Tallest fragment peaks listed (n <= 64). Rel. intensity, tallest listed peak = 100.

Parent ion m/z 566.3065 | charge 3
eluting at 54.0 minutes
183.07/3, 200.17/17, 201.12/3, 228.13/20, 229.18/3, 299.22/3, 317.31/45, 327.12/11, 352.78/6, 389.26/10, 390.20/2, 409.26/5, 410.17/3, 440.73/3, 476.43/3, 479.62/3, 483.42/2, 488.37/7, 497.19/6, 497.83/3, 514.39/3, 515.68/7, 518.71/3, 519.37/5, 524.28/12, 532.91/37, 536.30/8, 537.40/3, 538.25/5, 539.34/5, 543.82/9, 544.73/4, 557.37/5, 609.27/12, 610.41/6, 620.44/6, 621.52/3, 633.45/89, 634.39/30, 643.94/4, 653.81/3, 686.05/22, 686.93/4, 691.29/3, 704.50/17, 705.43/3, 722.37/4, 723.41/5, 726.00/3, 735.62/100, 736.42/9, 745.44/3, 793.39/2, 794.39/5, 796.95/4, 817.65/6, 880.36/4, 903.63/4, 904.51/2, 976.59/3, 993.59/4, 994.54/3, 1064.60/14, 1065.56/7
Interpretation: NLVEEHASLAPFLTR
ID confidence: almost certain, 99%
Modified residues: none | Molecular formula: C76H121N21O23 | Theoretical neutral mass: 1695.8944 Da | Precursor error: +1.9 ppm | Share of listed intensity explained: 72% | Cleavages seen: 9 of 14 | Stretches of unproven order: N1-L2, E4-H6, L13-R15
Fragment assignments:
ion	m/z
a(2)	200.17
b(2)	228.13
a(3)	299.22
y(5)^2+	317.31
b(3)	327.12
y(3)	389.26
y(3) M+1	390.20
b(8)^2+	440.73
y(4)-NH3	519.37
b(10)^2+	532.91
y(4)	536.30
y(4) M+1	537.40
y(5)	633.45
y(5) M+1	634.39
y(12)^2+	686.05
y(6)	704.50
b(6)	722.37
y(13)^2+	735.62
b(7)	793.39
y(7)	817.65
b(8)	880.36
b(9)	993.59
b(9) M+1	994.54
b(10)	1064.60
b(10) M+1	1065.56

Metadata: Organism: Cutibacterium granulosum DSM 20700. The digestion used trypsin. Which instrument and fragmentation? Orbitrap Fusion Lumos and CID. Expect fragment mass errors of up to 0.5 m/z.